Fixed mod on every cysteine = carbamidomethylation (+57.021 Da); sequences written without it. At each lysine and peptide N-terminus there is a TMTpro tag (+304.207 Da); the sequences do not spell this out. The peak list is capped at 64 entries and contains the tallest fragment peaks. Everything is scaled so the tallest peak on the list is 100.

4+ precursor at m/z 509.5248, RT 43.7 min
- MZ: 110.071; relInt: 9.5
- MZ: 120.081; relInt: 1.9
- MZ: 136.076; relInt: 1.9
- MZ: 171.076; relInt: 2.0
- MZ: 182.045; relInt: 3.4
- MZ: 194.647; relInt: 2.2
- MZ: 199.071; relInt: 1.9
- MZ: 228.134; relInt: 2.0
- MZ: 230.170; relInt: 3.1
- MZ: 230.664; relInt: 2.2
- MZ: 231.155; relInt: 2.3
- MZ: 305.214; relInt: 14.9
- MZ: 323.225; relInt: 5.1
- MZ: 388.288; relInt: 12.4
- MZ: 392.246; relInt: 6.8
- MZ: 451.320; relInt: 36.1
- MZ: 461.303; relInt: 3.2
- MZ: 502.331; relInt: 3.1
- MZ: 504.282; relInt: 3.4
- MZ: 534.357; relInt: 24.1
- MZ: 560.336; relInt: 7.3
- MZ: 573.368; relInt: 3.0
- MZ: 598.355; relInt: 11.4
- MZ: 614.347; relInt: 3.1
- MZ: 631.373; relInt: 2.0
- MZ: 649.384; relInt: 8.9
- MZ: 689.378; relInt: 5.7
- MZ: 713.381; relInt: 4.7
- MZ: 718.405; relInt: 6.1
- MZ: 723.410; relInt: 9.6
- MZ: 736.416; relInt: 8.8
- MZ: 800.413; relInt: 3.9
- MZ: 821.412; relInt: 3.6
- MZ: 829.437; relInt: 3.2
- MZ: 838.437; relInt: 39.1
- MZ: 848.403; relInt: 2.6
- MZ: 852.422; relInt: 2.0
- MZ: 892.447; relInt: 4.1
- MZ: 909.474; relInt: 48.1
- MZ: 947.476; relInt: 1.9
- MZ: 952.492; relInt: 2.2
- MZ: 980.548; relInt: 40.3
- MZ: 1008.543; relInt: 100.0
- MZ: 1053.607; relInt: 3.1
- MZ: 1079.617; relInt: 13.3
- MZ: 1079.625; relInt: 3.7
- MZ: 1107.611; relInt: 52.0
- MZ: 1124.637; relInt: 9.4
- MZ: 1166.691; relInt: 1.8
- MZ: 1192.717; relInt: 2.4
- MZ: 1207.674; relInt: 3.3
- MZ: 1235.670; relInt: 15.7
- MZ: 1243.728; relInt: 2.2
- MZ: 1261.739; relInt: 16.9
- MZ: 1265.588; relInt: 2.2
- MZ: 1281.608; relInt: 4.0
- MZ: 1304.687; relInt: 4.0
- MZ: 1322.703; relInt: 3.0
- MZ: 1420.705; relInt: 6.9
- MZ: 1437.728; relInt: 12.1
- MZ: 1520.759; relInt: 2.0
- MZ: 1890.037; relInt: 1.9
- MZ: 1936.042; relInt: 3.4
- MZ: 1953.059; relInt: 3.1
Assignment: RFDDAVVQSDM(+15.99)K
Estimated confidence: near certain
Next best: none in contention
PTMs: oxidation on M11; Elemental formula: C75[13C]14H145N19[15N]4O28S; Calculated mass: 2034.0701 Da; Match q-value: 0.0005; Neutral mass: 2034.070 Da
Labelled peaks: 120.081: imm. F; 228.134: internal VQ; 305.214: cleaved tag; 451.320: y(1); 534.357: y(2)-CH4SO; 598.355: y(2); 649.384: y(3)-CH4SO; 713.381: y(3); 723.410: b(3); 736.416: y(4)-CH4SO; 800.413: y(4); 821.412: b(4)-NH3; 838.437: b(4); 892.447: b(5)-NH3; 909.474: b(5); 980.548: a(6); 1008.543: b(6); 1079.617: a(7); 1107.611: b(7); 1207.674: a(8); 1235.670: b(8); 1304.687: b(9)-H2O; 1322.703: b(9); 1420.705: b(10)-NH3; 1437.728: b(10); 1520.759: b(11)-CH4SO

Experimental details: The sample under study is from Rattus norvegicus. Sample details: material: hippocampus; time: young adult (8 weeks old at start); tmt mix: ethanol gavage and water gavage rats; fraction: 23. Protease used: trypsin. Tandem mass spectra were obtained on Q Exactive HF.